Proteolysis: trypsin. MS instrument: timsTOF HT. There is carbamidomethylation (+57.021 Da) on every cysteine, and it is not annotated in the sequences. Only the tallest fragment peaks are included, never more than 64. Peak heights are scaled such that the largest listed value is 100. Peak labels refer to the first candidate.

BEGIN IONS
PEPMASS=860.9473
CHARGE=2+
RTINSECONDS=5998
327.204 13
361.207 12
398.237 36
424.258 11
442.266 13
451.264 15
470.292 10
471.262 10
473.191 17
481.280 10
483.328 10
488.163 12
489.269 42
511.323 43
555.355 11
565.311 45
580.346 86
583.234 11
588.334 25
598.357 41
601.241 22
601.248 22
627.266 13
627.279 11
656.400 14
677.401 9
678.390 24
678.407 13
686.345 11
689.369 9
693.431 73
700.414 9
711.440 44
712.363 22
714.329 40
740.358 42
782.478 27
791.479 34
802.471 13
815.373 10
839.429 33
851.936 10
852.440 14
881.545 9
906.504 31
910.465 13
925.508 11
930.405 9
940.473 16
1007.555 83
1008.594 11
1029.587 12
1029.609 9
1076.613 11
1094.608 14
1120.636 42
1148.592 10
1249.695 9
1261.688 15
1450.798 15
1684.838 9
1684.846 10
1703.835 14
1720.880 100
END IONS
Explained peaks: 451.264 = y3; 473.191 = b4; 488.163 = internal-DDEQ; 565.311 = y4; 583.234 = b5-H2O; 601.248 = b5; 678.390 = y5; 689.369 = y11++; 714.329 = b6; 791.479 = y6; 815.373 = b7; 851.936 = precursor-H2O++; 852.440 = precursor-NH3++; 906.504 = y7; 930.405 = b8; 1007.555 = y8; 1120.636 = y9; 1720.880 = precursor
First choice: LDDEQLTDLLNYLR
Reliability: 99%
Theoretical neutral mass: 1719.8679 Da | Precursor mass error: +7.0 ppm | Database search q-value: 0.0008 | Residues whose order the peaks leave open: L1-D3, Y12-R14
Looks chimeric with: IVNAISLPAQSAGNLVAGVTIVQLTQ/3 at m/z 859.82, with 327.204 = b3; 361.207 = y3; 398.237 = b4; 489.269 = y4; 511.323 = b5; 588.334 = y5; 598.357 = b6; 711.440 = b7; 802.471 = y7; 1029.587 = y10